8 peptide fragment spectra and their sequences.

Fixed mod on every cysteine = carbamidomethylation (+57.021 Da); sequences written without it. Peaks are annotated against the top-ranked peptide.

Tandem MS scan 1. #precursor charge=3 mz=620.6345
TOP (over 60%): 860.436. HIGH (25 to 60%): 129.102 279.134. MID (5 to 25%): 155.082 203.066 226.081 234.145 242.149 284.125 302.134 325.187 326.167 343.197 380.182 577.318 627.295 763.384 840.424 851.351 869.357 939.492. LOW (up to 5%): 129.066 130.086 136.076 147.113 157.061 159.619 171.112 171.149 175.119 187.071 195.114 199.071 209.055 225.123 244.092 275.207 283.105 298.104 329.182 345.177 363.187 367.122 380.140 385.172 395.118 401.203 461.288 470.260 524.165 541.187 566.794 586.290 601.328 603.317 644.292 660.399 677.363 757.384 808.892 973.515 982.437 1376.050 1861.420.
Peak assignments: 129.102 y1-H2O, 130.086 y1-NH3, 147.113 y1, 226.081 b2-H2O, 234.145 y2, 244.092 b2, 283.105 b3-H2O, 284.125 internal-PGE, 329.182 internal-EAK, 345.177 y3-H2O, 363.187 y3, 385.172 internal-PGET, 401.203 internal-GETL, 541.187 b5-H2O, 577.318 y5, 627.295 internal-PGETLE, 763.384 y7, 860.436 y8, 869.357 b8-H2O, 973.515 y9
ID: ENGEEAKELPGETLESK
Conf.: 0.99
Close rivals: none

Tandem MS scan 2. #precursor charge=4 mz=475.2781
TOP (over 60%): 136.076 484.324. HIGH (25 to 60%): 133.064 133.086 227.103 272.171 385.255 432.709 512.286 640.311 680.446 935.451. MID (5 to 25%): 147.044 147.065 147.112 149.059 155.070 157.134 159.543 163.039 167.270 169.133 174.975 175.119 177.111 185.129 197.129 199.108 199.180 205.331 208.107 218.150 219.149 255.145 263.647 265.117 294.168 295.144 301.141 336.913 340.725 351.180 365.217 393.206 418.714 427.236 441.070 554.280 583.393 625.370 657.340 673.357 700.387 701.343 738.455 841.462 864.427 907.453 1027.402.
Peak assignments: 136.076 Y immonium, 157.134 internal-LA-CO, 169.133 internal-PV-CO, 175.119 y1, 185.129 internal-LA, 197.129 internal-PV, 199.108 internal-TP, 208.107 b2-H2O, 255.145 y2-NH3, 265.117 internal-YT, 272.171 y2, 340.725 y6²⁺, 385.255 y3, 484.324 y4, 583.393 y5, 640.311 b6-NH3, 657.340 b6, 680.446 y6, 841.462 b8
ID: QPFVQGLALYTPVVLPR
Conf.: 0.99
Close rivals: none

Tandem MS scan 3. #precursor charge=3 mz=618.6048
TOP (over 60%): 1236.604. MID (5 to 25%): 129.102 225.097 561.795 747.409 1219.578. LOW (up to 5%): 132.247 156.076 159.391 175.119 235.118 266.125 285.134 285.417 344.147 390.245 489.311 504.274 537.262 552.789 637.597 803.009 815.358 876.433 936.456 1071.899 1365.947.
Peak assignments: 175.119 y1, 225.097 b2, 344.147 b3-H2O, 390.245 y3, 489.311 y4, 747.409 y6, 815.358 y14²⁺, 876.433 y7
ID: SHHQDGSDNEEEVSKR
Conf.: 0.90
Close rivals: none

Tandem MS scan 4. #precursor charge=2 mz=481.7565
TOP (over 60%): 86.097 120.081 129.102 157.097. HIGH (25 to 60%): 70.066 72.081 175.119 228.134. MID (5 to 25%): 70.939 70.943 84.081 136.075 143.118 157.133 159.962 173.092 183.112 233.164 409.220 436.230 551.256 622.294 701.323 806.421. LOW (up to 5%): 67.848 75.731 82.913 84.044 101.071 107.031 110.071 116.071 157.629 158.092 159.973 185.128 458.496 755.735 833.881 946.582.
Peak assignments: 72.081 V immonium, 86.097 L/I immonium, 120.081 F immonium, 129.102 a2, 157.097 b2, 157.133 internal-AL-CO, 158.092 y1-NH3, 175.119 y1, 185.128 internal-AL, 228.134 b3, 436.230 y3, 551.256 y4, 622.294 y5, 806.421 y7
ID: GVALADFNR
Conf.: 0.99
Close rivals: none

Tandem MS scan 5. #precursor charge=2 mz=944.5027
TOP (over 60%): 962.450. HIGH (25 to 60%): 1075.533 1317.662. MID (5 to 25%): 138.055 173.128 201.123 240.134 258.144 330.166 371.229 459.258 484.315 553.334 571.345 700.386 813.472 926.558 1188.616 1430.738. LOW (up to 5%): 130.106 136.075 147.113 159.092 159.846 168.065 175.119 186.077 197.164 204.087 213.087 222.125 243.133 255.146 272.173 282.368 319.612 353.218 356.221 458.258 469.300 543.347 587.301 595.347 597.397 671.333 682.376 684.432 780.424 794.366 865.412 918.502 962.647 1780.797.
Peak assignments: 173.128 a2, 175.119 y1, 201.123 b2, 240.134 internal-EK-H2O, 243.133 internal-LE, 255.146 y2-NH3, 258.144 internal-EK, 272.173 y2, 330.166 b3, 353.218 internal-LEK-H2O, 356.221 internal-LEI, 371.229 internal-LEK, 458.258 b4, 469.300 internal-LEII, 484.315 internal-LEKL, 543.347 a5, 553.334 b5-H2O, 571.345 b5, 682.376 b6-H2O, 700.386 b6, 794.366 y6, 813.472 b7, 926.558 b8, 962.450 y8, 1075.533 y9, 1188.616 y10, 1317.662 y11, 1430.738 y12
ID: SLEKLEIIPASQFCPR
Conf.: 0.99
Close rivals: none

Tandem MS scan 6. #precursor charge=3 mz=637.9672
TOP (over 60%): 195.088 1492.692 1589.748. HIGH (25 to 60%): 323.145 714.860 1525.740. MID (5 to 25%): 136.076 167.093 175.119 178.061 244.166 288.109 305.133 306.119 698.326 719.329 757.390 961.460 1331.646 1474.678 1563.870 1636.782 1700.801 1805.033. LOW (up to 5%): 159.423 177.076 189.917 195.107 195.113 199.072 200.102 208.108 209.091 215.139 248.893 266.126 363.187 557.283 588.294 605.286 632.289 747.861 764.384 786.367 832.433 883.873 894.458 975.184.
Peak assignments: 167.093 a2, 175.119 y1, 177.076 b2-H2O, 195.088 b2, 195.113 internal-PP, 266.126 internal-HQ, 305.133 b3-H2O, 306.119 b3-NH3, 323.145 b3, 557.283 y5, 632.289 precursor-NH3³⁺, 698.326 y13²⁺, 757.390 y7, 786.367 y15-H2O²⁺, 894.458 y8, 1331.646 y13-CH4SO, 1474.678 y14-H2O, 1492.692 y14, 1525.740 y15-CH4SO, 1589.748 y15
ID: GHQPPPEM[+15.9949]AGHSLASSHR
Conf.: 0.90
Close rivals: none

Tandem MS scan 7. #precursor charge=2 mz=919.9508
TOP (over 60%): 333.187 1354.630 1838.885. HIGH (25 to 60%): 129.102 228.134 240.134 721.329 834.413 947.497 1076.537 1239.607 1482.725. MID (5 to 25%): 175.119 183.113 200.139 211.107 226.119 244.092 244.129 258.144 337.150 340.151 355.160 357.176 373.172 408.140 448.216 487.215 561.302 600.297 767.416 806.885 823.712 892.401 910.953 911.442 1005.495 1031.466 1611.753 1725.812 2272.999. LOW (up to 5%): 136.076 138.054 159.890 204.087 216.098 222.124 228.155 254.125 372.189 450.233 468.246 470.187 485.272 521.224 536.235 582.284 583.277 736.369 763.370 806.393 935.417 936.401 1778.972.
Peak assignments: 175.119 y1, 200.139 a2, 211.107 b2-NH3, 228.134 b2, 240.134 internal-TVG-H2O, 244.092 internal-GEG, 258.144 internal-TVG, 340.151 b3-NH3, 357.176 b3, 487.215 b4-NH3, 561.302 y5, 600.297 b5-NH3, 806.393 y15²⁺, 910.953 precursor-H2O²⁺, 911.442 precursor-NH3²⁺, 1482.725 y14, 1611.753 y15, 1725.812 y16, 1838.885 precursor
ID: LNEFLAGEGM[+15.9949]TVGELSR
Conf.: 0.90
Close rivals: none

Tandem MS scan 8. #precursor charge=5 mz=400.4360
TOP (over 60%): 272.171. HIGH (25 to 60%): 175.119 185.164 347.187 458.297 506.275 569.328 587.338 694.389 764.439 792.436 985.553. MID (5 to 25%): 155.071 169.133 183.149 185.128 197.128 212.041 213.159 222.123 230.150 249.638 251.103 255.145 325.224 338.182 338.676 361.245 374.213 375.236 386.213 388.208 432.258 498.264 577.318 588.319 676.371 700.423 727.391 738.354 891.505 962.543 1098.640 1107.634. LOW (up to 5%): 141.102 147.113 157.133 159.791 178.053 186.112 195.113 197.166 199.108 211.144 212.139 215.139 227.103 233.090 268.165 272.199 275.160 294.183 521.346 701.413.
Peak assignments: 157.133 internal-AL-CO, 169.133 internal-PV-CO, 175.119 y1, 185.128 internal-AL, 197.128 internal-PV, 199.108 internal-PE-CO, 211.144 b2-NH3, 212.139 internal-TK-H2O, 215.139 internal-LT, 227.103 internal-PE, 230.150 internal-TK, 249.638 y4²⁺, 255.145 y2-NH3, 272.171 y2, 275.160 b5²⁺, 294.183 internal-PVP, 325.224 internal-KPV, 338.182 b7-H2O²⁺, 338.676 b7-NH3²⁺, 347.187 b7²⁺, 388.208 b8-NH3²⁺, 498.264 y4, 676.371 y6-H2O, 694.389 y6, 701.413 b14²⁺, 764.439 a8, 792.436 b8, 891.505 b9, 962.543 b10
ID: KVSPHSGVVALTKPVPEPR
Conf.: 0.99
Close rivals: none

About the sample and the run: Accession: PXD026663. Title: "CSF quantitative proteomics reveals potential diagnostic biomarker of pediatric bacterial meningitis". Sample species: Homo sapiens. Proteolysis was carried out with trypsin. Instrument: Q Exactive. Fragments with a clear isotope pattern were recalculated as singly charged ions.